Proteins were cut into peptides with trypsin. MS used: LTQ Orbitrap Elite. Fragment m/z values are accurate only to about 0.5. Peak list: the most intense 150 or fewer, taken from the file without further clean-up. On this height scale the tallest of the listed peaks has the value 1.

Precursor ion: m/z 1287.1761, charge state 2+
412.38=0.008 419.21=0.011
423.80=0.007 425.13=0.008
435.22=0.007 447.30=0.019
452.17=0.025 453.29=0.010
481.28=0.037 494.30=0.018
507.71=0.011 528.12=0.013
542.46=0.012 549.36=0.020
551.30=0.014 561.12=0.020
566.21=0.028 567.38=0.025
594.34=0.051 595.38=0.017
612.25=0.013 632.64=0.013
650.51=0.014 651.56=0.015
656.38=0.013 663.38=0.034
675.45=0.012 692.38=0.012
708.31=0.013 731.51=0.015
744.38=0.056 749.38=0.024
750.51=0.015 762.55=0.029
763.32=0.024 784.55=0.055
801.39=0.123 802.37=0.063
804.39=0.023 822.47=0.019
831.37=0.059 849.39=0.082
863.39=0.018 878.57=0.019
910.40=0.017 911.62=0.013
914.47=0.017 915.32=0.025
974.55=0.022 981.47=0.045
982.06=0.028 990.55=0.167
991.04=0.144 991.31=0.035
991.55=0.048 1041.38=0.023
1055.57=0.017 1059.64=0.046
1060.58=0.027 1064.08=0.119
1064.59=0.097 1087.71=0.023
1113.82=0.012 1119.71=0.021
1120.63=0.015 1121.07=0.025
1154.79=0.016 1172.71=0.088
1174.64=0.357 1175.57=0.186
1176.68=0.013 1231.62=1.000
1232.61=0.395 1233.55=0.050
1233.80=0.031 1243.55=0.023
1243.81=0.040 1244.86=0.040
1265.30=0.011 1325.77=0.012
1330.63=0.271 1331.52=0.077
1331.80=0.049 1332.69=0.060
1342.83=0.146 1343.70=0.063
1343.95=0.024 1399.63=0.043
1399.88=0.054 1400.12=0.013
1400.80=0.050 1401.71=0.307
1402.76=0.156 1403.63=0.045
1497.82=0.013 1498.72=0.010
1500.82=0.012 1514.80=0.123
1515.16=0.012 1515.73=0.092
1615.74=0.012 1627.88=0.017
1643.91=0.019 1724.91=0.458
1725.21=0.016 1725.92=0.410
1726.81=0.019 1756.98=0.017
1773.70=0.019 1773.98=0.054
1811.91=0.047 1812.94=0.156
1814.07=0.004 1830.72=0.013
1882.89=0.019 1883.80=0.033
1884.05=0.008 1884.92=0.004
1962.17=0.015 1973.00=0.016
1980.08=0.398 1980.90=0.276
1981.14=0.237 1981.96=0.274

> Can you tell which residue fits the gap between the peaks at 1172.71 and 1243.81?
Observed difference: 71.10. Matching residue: alanine (A). Residue mass: 71.04.

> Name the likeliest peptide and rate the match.
#1 IGYLFPASPILAVGPYLGYEYNR	near certain

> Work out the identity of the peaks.
452.17,y3
801.39,y6
1174.64,y9
1231.62,y10
1330.63,y11
1401.71,y12
1514.80,y13
1724.91,y15
1980.08,y18
990.55,y18++
1064.08,y19++
594.34,b5
762.55,b7
849.39,b8
1059.64,b10
1172.71,b11
1243.81,b12
1342.83,b13
1399.88,b14
831.37,b8-H2O
663.38,a6
453.29,y3 13C
595.38,b5 13C
802.37,y6 13C
1175.57,y9 13C
1232.61,y10 13C
1331.52,y11 13C
1343.70,b13 13C
1402.76,y12 13C
1980.90,y18 13C

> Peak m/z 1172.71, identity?
At m/z 1172.71: b11, corresponding to the first 11 residues (IGYLFPASPIL), charge 1+.

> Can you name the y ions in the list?
y3, y6, y9, y10, y11, y12, y13, y15, y18 and y19.

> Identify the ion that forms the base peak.
Peak at m/z 1231.62, assigned y10: the last 10 residues (GPYLGYEYNR), charge 1+.

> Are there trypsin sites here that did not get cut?
Missed cleavages: none.